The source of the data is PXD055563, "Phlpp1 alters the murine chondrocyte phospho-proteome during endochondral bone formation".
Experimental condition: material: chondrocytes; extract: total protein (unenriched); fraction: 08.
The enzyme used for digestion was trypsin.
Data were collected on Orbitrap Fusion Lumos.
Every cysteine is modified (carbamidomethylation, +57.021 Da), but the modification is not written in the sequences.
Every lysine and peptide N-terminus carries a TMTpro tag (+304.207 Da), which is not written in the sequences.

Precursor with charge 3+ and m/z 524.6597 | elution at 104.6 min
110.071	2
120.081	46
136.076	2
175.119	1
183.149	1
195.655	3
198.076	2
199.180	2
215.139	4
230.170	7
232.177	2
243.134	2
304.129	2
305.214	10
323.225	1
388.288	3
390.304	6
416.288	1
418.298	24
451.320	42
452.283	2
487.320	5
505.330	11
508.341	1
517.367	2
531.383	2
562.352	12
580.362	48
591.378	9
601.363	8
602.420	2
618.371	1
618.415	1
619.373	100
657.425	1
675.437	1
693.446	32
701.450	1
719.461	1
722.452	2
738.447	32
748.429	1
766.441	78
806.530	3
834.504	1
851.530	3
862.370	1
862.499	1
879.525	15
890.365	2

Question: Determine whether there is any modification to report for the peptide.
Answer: Negative.

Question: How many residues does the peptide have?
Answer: The peptide is 8 residues long.

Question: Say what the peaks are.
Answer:
F immonium 120.081
internal LE-CO 215.139
internal LE 243.134
whole tag 305.214
a1 390.304
b1 418.298
y1 451.320
b2-H2O 487.320
b2 505.330
y2-H2O 562.352
y2 580.362
a3 591.378
b3-H2O 601.363
b3 619.373
y3-H2O 675.437
y3 693.446
a4 738.447
b4-H2O 748.429
b4 766.441
y4 806.530
a5 851.530
b5-NH3 862.499
b5 879.525

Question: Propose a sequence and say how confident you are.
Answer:
#1 ISNFLLEK (secure)

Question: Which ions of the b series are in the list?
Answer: b1, b2, b3, b4 and b5.

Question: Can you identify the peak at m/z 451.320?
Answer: At m/z 451.320 the ion is y1, which denotes the last residue (K), charge 1+.